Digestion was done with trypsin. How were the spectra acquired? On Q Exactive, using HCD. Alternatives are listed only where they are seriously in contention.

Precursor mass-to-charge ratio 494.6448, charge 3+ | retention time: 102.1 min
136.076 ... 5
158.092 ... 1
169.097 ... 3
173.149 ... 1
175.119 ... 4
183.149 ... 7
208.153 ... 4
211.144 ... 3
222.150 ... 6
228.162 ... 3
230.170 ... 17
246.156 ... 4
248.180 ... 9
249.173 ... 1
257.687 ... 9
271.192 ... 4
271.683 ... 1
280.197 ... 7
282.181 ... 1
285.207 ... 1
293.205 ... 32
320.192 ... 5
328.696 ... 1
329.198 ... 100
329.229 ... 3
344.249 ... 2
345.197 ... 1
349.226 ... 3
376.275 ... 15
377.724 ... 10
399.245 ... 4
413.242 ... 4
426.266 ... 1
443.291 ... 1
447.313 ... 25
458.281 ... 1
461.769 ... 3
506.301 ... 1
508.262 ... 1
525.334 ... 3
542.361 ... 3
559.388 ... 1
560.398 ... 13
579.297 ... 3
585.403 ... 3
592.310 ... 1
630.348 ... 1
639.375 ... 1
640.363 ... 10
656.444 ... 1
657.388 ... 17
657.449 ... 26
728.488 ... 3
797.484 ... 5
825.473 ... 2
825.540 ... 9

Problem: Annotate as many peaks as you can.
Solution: y1 +K(tmt) = 376.28 | y2 +A = 447.31 | y3 +L = 560.40 | y4 +P = 657.45 | y4^2 = 329.23 | y5 +A = 728.49 | y6 +P = 825.54 | b2 +(tmt)-RG = 443.29 | b2^2 = 222.15 | b3 +V = 542.36 | b3^2 = 271.68 | b4 +D = 657.39 | b4^2 = 329.20 | b5^2 +P = 377.72 | b6 +A = 825.47 | b6^2 = 413.24 | b7^2 +P = 461.77 | b2-NH3 = 426.27 | b3-NH3 = 525.33 | b4-H2O = 639.38 | b4-NH3 = 640.36 | b4-H2O^2 = 320.19 | a6 = 797.48 | PA internal = 169.10 | PL-CO internal = 183.15 | PL internal = 211.14 | APL internal = 282.18 | cleaved tag = 230.17

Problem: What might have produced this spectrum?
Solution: (tmt)-RGVDPAPLAK(tmt)
Confidence in the match: 99%

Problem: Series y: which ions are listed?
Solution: y1, y2, y3, y4, y5 and y6.

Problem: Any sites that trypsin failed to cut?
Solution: The missed-cleavage count is 1, with no cut after R1.

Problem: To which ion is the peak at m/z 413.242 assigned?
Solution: m/z 413.242 = b6^2; the first 6 residues (RGVDPA), charge 2+.

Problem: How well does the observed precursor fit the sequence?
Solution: Error in ppm: -0.4 (calculated m/z 494.6450).